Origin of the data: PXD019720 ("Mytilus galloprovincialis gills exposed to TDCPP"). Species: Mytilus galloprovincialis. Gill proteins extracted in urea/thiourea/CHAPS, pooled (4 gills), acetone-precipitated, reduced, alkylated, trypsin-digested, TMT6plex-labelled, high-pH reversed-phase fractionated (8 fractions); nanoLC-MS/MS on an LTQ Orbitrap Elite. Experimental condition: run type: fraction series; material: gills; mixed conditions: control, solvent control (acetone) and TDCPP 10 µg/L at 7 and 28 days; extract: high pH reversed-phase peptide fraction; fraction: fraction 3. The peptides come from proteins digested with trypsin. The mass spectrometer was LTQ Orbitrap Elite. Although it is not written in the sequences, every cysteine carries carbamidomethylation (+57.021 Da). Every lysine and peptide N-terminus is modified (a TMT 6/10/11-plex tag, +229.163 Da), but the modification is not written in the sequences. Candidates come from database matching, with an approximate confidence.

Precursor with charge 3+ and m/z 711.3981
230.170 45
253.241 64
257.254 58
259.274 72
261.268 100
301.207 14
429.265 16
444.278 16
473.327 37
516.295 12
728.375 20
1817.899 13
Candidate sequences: {"AQSPDEGASETKPK": 0.90}
Modifications: only the fixed ones | Chemical formula: C83[13C]12H157N20[15N]3O31 | Error: -0.2 ppm | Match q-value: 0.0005 | Protein match: CUB domain-containing protein (MGAL_10B013814, A0A8B6FQ55) | Species: Mytilus galloprovincialis | Observed mass: 2131.172 Da | Residues whose order the peaks leave open: P4-D5, E6-K12, P13-K14
Annotated peaks:
| m/z | ion |
|---|---|
| 473.327 | y2 |
| 301.207 | b1 |
| 429.265 | b2 |
| 516.295 | b3 |
| 728.375 | b5 |
| 230.170 | whole tag |